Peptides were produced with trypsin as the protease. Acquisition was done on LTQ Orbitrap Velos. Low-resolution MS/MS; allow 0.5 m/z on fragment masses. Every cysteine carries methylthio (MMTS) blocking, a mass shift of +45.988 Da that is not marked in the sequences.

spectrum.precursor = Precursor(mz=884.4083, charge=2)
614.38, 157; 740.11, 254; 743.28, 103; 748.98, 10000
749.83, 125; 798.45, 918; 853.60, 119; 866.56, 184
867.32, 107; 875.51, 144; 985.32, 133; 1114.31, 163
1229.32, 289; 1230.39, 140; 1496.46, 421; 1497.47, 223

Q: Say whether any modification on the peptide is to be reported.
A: No modifications to list.

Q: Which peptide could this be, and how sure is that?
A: ATVPGLDENQEYEFR (near certain, 99%)

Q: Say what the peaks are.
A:
* 743.28 = y5
* 748.98 = y12++
* 798.45 = y13++
* 1229.32 = y9
* 1230.39 = y9 M+1
* 1496.46 = y12
* 1497.47 = y12 M+1